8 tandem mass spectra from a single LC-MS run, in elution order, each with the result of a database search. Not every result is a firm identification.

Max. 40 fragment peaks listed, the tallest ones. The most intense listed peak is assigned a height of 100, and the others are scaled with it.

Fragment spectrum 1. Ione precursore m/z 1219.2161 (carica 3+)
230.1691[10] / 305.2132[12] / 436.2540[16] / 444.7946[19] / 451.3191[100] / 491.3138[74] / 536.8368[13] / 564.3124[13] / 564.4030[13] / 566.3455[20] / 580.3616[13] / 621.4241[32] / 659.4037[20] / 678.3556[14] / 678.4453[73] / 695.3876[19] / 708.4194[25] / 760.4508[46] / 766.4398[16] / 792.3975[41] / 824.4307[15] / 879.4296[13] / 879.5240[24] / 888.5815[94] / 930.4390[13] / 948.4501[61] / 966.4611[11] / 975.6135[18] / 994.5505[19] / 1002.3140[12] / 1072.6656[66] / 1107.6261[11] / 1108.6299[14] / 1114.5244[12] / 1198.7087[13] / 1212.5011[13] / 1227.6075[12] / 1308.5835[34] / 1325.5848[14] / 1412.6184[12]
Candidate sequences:
1. [TMTpro]-MQNNSS[Phospho]PS[Phospho]ISPNTSFTSDGS[Phospho]PSPLGGIK[TMTpro] (55%)
2. [TMTpro]-MQNNSS[Phospho]PSIS[Phospho]PNTSFTSDGS[Phospho]PSPLGGIK[TMTpro] (20%)
3. [TMTpro]-MQNNSSPS[Phospho]IS[Phospho]PNTSFTSDGS[Phospho]PSPLGGIK[TMTpro] (5%)
Taxon: Homo sapiens
Fragment matches, taking the likeliest candidate:
230.1691[10] [none] / 305.2132[12] [intact tag] / 436.2540[16] [b1] / 444.7946[19] [y6²⁺] / 451.3191[100] [y1] / 491.3138[74] [none] / 536.8368[13] [y8²⁺] / 564.3124[13] [b2] / 564.4030[13] [y2] / 566.3455[20] [none] / 580.3616[13] [none] / 621.4241[32] [y3] / 659.4037[20] [none] / 678.3556[14] [b3] / 678.4453[73] [y4] / 695.3876[19] [none] / 708.4194[25] [none] / 760.4508[46] [none] / 766.4398[16] [none] / 792.3975[41] [b4] / 824.4307[15] [none] / 879.4296[13] [b5] / 879.5240[24] [none] / 888.5815[94] [y6] / 930.4390[13] [none] / 948.4501[61] [b6-H3PO4] / 966.4611[11] [none] / 975.6135[18] [y7] / 994.5505[19] [none] / 1002.3140[12] [none] / 1072.6656[66] [y8] / 1107.6261[11] [none] / 1108.6299[14] [none] / 1114.5244[12] [none] / 1198.7087[13] [y10-H3PO4] / 1212.5011[13] [b8-H3PO4] / 1227.6075[12] [none] / 1308.5835[34] [none] / 1325.5848[14] [b9-H3PO4] / 1412.6184[12] [b10-H3PO4]

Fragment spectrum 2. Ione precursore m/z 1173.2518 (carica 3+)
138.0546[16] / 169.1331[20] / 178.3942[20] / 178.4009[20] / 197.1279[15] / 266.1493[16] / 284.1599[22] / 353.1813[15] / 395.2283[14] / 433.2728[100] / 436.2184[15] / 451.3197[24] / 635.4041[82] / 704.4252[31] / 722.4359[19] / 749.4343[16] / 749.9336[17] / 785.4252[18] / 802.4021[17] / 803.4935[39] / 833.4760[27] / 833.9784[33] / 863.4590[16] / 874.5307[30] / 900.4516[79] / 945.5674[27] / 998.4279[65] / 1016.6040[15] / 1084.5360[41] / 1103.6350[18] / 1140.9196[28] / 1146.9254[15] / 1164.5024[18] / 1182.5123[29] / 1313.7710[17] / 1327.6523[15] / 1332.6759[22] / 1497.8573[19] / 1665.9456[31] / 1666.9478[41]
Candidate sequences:
1. [TMTpro]-QPS[Phospho]WDPSPVSSTVPAPSPLSAAAVS[Phospho]PSK[TMTpro] selected as M+2 (99%)
Bond coverage: 6 of 27 | Taxon: Homo sapiens
Fragment matches:
138.0546[16] [none] / 169.1331[20] [int. PV-CO] / 178.3942[20] [none] / 178.4009[20] [none] / 197.1279[15] [int. PV] / 266.1493[16] [int. PAP] / 284.1599[22] [int. SPV] / 353.1813[15] [int. PAPS] / 395.2283[14] [int. PSPL] / 433.2728[100] [b1] / 436.2184[15] [none] / 451.3197[24] [y1] / 635.4041[82] [y3] / 704.4252[31] [y4-H3PO4] / 722.4359[19] [none] / 749.4343[16] [y13-H3PO4²⁺] / 749.9336[17] [y13-H3PO4²⁺ M+1] / 785.4252[18] [b4-H3PO4] / 802.4021[17] [y4] / 803.4935[39] [y5-H3PO4] / 833.4760[27] [y15-H3PO4²⁺] / 833.9784[33] [y15-H3PO4²⁺ M+1] / 863.4590[16] [none] / 874.5307[30] [y6-H3PO4] / 900.4516[79] [b5-H3PO4] / 945.5674[27] [y7-H3PO4] / 998.4279[65] [b5] / 1016.6040[15] [y8-H3PO4] / 1084.5360[41] [b7-H3PO4] / 1103.6350[18] [y9-H3PO4] / 1140.9196[28] [none] / 1146.9254[15] [none] / 1164.5024[18] [b7-H2O] / 1182.5123[29] [b7] / 1313.7710[17] [y11-H3PO4] / 1327.6523[15] [none] / 1332.6759[22] [none] / 1497.8573[19] [y13-H3PO4] / 1665.9456[31] [y15-H3PO4] / 1666.9478[41] [y15-H3PO4 M+1]

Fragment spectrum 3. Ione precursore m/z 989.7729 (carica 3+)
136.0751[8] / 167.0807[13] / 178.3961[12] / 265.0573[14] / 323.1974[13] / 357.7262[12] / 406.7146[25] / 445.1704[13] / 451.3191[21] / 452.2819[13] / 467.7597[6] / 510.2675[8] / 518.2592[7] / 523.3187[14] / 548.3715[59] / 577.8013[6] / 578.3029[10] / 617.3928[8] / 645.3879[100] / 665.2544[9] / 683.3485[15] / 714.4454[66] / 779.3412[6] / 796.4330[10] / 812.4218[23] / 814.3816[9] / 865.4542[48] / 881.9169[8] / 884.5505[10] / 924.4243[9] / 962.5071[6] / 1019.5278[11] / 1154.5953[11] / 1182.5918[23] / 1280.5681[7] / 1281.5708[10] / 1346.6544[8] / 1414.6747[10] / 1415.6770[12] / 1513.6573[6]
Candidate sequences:
1. [TMTpro]-FAC[Carbamidomethyl]LS[Phospho]PGYYS[Phospho]PDYGLPS[Phospho]PK[TMTpro] (90%)
2. [TMTpro]-FAC[Carbamidomethyl]LS[Phospho]PGYYSPDY[Phospho]GLPS[Phospho]PK[TMTpro] (10%)
Bond coverage: 8 of 18 | Taxon: Homo sapiens
Fragment matches, taking the likeliest candidate:
136.0751[8] [Imm-Y] / 167.0807[13] [none] / 178.3961[12] [none] / 265.0573[14] [int. S[Phospho]P] / 323.1974[13] [none] / 357.7262[12] [y4-H3PO4²⁺] / 406.7146[25] [y4²⁺] / 445.1704[13] [none] / 451.3191[21] [y1] / 452.2819[13] [b1] / 467.7597[6] [none] / 510.2675[8] [none] / 518.2592[7] [none] / 523.3187[14] [b2] / 548.3715[59] [y2] / 577.8013[6] [none] / 578.3029[10] [none] / 617.3928[8] [y3-H3PO4] / 645.3879[100] [none] / 665.2544[9] [none] / 683.3485[15] [b3] / 714.4454[66] [y4-H3PO4] / 779.3412[6] [none] / 796.4330[10] [b4] / 812.4218[23] [y4] / 814.3816[9] [none] / 865.4542[48] [b5-H3PO4] / 881.9169[8] [none] / 884.5505[10] [y6-H3PO4] / 924.4243[9] [none] / 962.5071[6] [b6-H3PO4] / 1019.5278[11] [b7-H3PO4] / 1154.5953[11] [none] / 1182.5918[23] [b8-H3PO4] / 1280.5681[7] [b8] / 1281.5708[10] [b8 M+1] / 1346.6544[8] [none] / 1414.6747[10] [none] / 1415.6770[12] [none] / 1513.6573[6] [none]

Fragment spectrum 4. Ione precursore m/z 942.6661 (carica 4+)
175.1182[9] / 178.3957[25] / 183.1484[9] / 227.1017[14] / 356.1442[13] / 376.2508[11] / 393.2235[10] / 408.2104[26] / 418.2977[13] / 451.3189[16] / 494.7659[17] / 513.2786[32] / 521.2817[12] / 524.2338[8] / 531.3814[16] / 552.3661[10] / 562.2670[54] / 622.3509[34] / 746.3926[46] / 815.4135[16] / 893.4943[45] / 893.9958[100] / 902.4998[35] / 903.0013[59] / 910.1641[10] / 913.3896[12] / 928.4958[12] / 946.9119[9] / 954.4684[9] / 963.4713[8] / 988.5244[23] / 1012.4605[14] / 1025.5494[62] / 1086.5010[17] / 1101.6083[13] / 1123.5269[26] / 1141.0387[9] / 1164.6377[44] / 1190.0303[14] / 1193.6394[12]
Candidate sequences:
1. [TMTpro]-LLGS[Phospho]SEDLSS[Phospho]DSESHLPEEPAPLS[Phospho]PQQAFR (15%)
2. [TMTpro]-LLGS[Phospho]SEDLSSDSES[Phospho]HLPEEPAPLS[Phospho]PQQAFR (15%)
3. [TMTpro]-LLGS[Phospho]SEDLSSDS[Phospho]ESHLPEEPAPLS[Phospho]PQQAFR (15%)
4. [TMTpro]-LLGSS[Phospho]EDLSS[Phospho]DSESHLPEEPAPLS[Phospho]PQQAFR (10%)
Fragment matches, taking the likeliest candidate:
175.1182[9] [y1] / 178.3957[25] [none] / 183.1484[9] [none] / 227.1017[14] [int. PE] / 356.1442[13] [int. PEE] / 376.2508[11] [none] / 393.2235[10] [y3] / 408.2104[26] [y7-H3PO4²⁺] / 418.2977[13] [b1] / 451.3189[16] [none] / 494.7659[17] [none] / 513.2786[32] [y9-H3PO4²⁺] / 521.2817[12] [y4] / 524.2338[8] [int. PEEPA] / 531.3814[16] [b2] / 552.3661[10] [none] / 562.2670[54] [y9²⁺] / 622.3509[34] [none] / 746.3926[46] [y6] / 815.4135[16] [y7-H3PO4] / 893.4943[45] [none] / 893.9958[100] [none] / 902.4998[35] [none] / 903.0013[59] [none] / 910.1641[10] [none] / 913.3896[12] [y7] / 928.4958[12] [y8-H3PO4] / 946.9119[9] [none] / 954.4684[9] [none] / 963.4713[8] [none] / 988.5244[23] [b7-H3PO4] / 1012.4605[14] [b16-H3PO4²⁺] / 1025.5494[62] [y9-H3PO4] / 1086.5010[17] [b7] / 1101.6083[13] [b8-H3PO4] / 1123.5269[26] [y9] / 1141.0387[9] [none] / 1164.6377[44] [none] / 1190.0303[14] [b19-H3PO4²⁺] / 1193.6394[12] [y11-H3PO4]

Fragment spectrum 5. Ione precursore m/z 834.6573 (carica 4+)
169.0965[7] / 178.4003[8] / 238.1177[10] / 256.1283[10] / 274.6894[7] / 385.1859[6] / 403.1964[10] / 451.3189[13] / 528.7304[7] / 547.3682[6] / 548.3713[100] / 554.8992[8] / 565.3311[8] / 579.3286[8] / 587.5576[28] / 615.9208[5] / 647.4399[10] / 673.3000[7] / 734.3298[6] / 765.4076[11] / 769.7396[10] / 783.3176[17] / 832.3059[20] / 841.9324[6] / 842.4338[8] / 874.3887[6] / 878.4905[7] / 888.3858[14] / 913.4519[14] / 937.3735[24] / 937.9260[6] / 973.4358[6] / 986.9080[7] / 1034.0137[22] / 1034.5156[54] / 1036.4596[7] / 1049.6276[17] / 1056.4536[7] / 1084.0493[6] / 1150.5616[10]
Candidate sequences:
1. [TMTpro]-TT[Phospho]PDQELVPASEPVWERPWSVEEIR selected as M+1 (40%)
Fragment matches:
169.0965[7] [none] / 178.4003[8] [none] / 238.1177[10] [none] / 256.1283[10] [none] / 274.6894[7] [none] / 385.1859[6] [none] / 403.1964[10] [none] / 451.3189[13] [none] / 528.7304[7] [none] / 547.3682[6] [none] / 548.3713[100] [none] / 554.8992[8] [none] / 565.3311[8] [none] / 579.3286[8] [none] / 587.5576[28] [none] / 615.9208[5] [none] / 647.4399[10] [none] / 673.3000[7] [none] / 734.3298[6] [none] / 765.4076[11] [none] / 769.7396[10] [none] / 783.3176[17] [none] / 832.3059[20] [none] / 841.9324[6] [y13²⁺] / 842.4338[8] [y13²⁺ M+1] / 874.3887[6] [none] / 878.4905[7] [none] / 888.3858[14] [none] / 913.4519[14] [none] / 937.3735[24] [none] / 937.9260[6] [none] / 973.4358[6] [none] / 986.9080[7] [none] / 1034.0137[22] [y17²⁺] / 1034.5156[54] [y17²⁺ M+1] / 1036.4596[7] [none] / 1049.6276[17] [none] / 1056.4536[7] [b6] / 1084.0493[6] [none] / 1150.5616[10] [none]

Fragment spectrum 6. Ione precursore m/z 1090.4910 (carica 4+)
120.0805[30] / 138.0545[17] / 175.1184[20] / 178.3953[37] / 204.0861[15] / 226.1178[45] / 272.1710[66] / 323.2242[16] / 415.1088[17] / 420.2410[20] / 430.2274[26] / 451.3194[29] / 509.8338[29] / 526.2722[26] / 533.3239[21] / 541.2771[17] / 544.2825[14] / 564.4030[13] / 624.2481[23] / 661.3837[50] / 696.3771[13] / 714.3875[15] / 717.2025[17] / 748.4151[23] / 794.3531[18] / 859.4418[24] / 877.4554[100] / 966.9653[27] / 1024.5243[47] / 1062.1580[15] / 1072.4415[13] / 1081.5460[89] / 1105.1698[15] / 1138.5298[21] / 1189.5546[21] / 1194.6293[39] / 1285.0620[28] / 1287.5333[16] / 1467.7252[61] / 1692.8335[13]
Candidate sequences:
1. [TMTpro]-DLQSEFGITGDPQPSSFSPSSWC[Carbamidomethyl]QGASQDYGLGGAS[Phospho]PR selected as M+1 (90%)
Bond coverage: 16 of 37 | Taxon: Homo sapiens
Fragment matches:
120.0805[30] [Imm-F] / 138.0545[17] [none] / 175.1184[20] [y1] / 178.3953[37] [none] / 204.0861[15] [none] / 226.1178[45] [int. PQ] / 272.1710[66] [y2] / 323.2242[16] [none] / 415.1088[17] [none] / 420.2410[20] [b1] / 430.2274[26] [y9-H3PO4²⁺] / 451.3194[29] [none] / 509.8338[29] [none] / 526.2722[26] [y6-H3PO4] / 533.3239[21] [b2] / 541.2771[17] [none] / 544.2825[14] [none] / 564.4030[13] [none] / 624.2481[23] [y6] / 661.3837[50] [b3] / 696.3771[13] [y8-H3PO4] / 714.3875[15] [none] / 717.2025[17] [none] / 748.4151[23] [b4] / 794.3531[18] [y8] / 859.4418[24] [b5-H2O] / 877.4554[100] [b5] / 966.9653[27] [none] / 1024.5243[47] [b6] / 1062.1580[15] [none] / 1072.4415[13] [y10] / 1081.5460[89] [b7] / 1105.1698[15] [none] / 1138.5298[21] [none] / 1189.5546[21] [y12-H3PO4] / 1194.6293[39] [b8] / 1285.0620[28] [none] / 1287.5333[16] [y12] / 1467.7252[61] [b11] / 1692.8335[13] [b13]

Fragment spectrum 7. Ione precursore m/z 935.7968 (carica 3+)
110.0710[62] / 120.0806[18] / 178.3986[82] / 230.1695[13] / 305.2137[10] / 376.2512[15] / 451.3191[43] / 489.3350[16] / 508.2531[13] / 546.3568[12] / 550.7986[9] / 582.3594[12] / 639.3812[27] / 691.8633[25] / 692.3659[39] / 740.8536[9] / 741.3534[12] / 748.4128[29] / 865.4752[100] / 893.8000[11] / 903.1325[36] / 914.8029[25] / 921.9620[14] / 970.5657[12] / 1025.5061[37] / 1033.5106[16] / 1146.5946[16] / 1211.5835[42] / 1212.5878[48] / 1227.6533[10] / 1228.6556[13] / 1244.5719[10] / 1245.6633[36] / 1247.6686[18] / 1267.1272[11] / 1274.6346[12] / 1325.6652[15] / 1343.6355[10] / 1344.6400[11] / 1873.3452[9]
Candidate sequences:
1. [TMTpro]-AIGSDTS[Phospho]DIVHIWC[Carbamidomethyl]PEGMK[TMTpro] selected as M+1 (50%)
2. [TMTpro]-AIGSDT[Phospho]SDIVHIWC[Carbamidomethyl]PEGMK[TMTpro] selected as M+1 (35%)
3. [TMTpro]-AIGS[Phospho]DTSDIVHIWC[Carbamidomethyl]PEGMK[TMTpro] selected as M+1 (15%)
Taxon: Homo sapiens
Fragment matches, taking the likeliest candidate:
110.0710[62] [Imm-H] / 120.0806[18] [none] / 178.3986[82] [none] / 230.1695[13] [none] / 305.2137[10] [intact tag] / 376.2512[15] [b1] / 451.3191[43] [y1] / 489.3350[16] [b2] / 508.2531[13] [none] / 546.3568[12] [b3] / 550.7986[9] [none] / 582.3594[12] [y2] / 639.3812[27] [y3] / 691.8633[25] [b11-H3PO4²⁺] / 692.3659[39] [b11-H3PO4²⁺ M+1] / 740.8536[9] [b11²⁺] / 741.3534[12] [b11²⁺ M+1] / 748.4128[29] [b5] / 865.4752[100] [y5] / 893.8000[11] [none] / 903.1325[36] [none] / 914.8029[25] [none] / 921.9620[14] [none] / 970.5657[12] [none] / 1025.5061[37] [y6] / 1033.5106[16] [b8-H3PO4] / 1146.5946[16] [b9-H3PO4] / 1211.5835[42] [y7] / 1212.5878[48] [y7 M+1] / 1227.6533[10] [none] / 1228.6556[13] [none] / 1244.5719[10] [b9] / 1245.6633[36] [b10-H3PO4] / 1247.6686[18] [none] / 1267.1272[11] [none] / 1274.6346[12] [none] / 1325.6652[15] [none] / 1343.6355[10] [b10] / 1344.6400[11] [b10 M+1] / 1873.3452[9] [none]

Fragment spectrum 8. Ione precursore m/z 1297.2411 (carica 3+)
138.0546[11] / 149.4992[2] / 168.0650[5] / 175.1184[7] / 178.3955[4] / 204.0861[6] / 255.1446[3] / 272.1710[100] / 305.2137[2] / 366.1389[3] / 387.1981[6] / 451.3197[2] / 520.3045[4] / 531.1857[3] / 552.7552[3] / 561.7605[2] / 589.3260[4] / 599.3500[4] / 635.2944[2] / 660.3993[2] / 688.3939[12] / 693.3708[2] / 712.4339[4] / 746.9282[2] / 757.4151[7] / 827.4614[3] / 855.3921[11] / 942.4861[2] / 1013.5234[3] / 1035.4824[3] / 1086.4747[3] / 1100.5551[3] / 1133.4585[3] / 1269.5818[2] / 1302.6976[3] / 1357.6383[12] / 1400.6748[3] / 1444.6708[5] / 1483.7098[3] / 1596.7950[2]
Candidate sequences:
1. [TMTpro]-SQS[Phospho]VS[Phospho]PTSFLTISNEGSEESPC[Carbamidomethyl]SADDLLVDPR selected as M+1 (85%)
2. [TMTpro]-SQS[Phospho]VS[Phospho]PTSFLTISN[Deamidated]EGSEESPC[Carbamidomethyl]SADDLLVDPR (5%)
Bond coverage: 12 of 31 | Taxon: Homo sapiens
Fragment matches, taking the likeliest candidate:
138.0546[11] [none] / 149.4992[2] [none] / 168.0650[5] [none] / 175.1184[7] [y1] / 178.3955[4] [none] / 204.0861[6] [none] / 255.1446[3] [y2-NH3] / 272.1710[100] [y2] / 305.2137[2] [intact tag] / 366.1389[3] [none] / 387.1981[6] [y3] / 451.3197[2] [none] / 520.3045[4] [b2] / 531.1857[3] [int. PC[Carbamidomethyl]SAD] / 552.7552[3] [none] / 561.7605[2] [none] / 589.3260[4] [b3-H3PO4] / 599.3500[4] [y5] / 635.2944[2] [none] / 660.3993[2] [none] / 688.3939[12] [b4-H3PO4] / 693.3708[2] [none] / 712.4339[4] [y6] / 746.9282[2] [none] / 757.4151[7] [none] / 827.4614[3] [y7] / 855.3921[11] [b5-H3PO4] / 942.4861[2] [y8] / 1013.5234[3] [y9] / 1035.4824[3] [none] / 1086.4747[3] [none] / 1100.5551[3] [y10] / 1133.4585[3] [b7-H2O] / 1269.5818[2] [none] / 1302.6976[3] [none] / 1357.6383[12] [y12] / 1400.6748[3] [b10-H3PO4] / 1444.6708[5] [y13] / 1483.7098[3] [none] / 1596.7950[2] [none]

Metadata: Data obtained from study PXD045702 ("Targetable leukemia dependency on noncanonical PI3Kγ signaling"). The biological material was derived from Homo sapiens. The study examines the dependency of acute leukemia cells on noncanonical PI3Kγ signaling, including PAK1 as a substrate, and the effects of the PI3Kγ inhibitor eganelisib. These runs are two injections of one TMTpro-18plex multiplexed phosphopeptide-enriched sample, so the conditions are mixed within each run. Urea lysis, reduction/alkylation, LysC/trypsin digestion, TMTpro-18plex labelling, Fe-NTA phosphopeptide enrichment (mini-phos), StageTip desalting; nanoLC on Accucore C18 column, Orbitrap Fusion Lumos with FAIMSpro, high-resolution MS2. Sample conditions: extract: phosphopeptide enrichment (Fe-NTA). Digest: trypsin. Acquired on Orbitrap Fusion Lumos with HCD.